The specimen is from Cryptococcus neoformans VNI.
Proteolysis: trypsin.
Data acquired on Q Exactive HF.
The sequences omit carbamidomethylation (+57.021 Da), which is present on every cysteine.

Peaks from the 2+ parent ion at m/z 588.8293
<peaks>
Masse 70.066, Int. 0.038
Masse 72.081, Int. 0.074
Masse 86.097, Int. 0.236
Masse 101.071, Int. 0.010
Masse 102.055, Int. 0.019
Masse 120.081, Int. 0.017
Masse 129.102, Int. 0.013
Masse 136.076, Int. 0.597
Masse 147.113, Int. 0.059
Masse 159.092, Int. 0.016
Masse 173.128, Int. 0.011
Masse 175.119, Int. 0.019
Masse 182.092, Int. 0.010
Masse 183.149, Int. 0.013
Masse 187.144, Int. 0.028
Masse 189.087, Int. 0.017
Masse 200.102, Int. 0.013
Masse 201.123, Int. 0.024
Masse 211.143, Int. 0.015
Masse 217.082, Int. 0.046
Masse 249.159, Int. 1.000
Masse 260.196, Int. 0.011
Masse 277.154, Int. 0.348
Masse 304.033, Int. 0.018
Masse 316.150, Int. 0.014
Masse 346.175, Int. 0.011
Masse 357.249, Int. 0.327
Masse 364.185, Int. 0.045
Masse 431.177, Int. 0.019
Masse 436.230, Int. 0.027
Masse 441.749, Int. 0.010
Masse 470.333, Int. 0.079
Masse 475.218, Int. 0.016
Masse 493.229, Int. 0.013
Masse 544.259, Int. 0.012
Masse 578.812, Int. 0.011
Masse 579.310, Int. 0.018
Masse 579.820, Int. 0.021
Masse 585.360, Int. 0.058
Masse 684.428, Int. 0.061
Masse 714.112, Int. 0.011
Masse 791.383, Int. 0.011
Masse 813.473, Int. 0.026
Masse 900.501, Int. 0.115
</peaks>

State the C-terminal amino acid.
Lysine (K)

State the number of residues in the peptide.
10 residues.

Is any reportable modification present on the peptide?
Nope.

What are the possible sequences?
#1 YLSEVDIPIK | high

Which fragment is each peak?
{"Imm-P": 70.066, "Imm-V": 72.081, "Imm-L/I": 86.097, "Imm-E": 102.055, "y1-18": 129.102, "Imm-Y": 136.076, "y1": 147.113, "int(LS-28)": 173.128, "int(IP-28)": 183.149, "int(SE-28)": 189.087, "int(LS)": 201.123, "int(IP)": 211.143, "int(SE)": 217.082, "a2": 249.159, "y2": 260.196, "b2": 277.154, "int(SEV)": 316.150, "b3-18": 346.175, "y3": 357.249, "b3": 364.185, "int(SEVD)": 431.177, "y8-18^2+": 441.749, "y4": 470.333, "b4-18": 475.218, "b4": 493.229, "prec-18^2+": 579.820, "y5": 585.360, "y6": 684.428, "y7": 813.473, "y8": 900.501}

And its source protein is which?
Phosphomannomutase (CNAG_05351, J9VWB9), residues 127 to 136.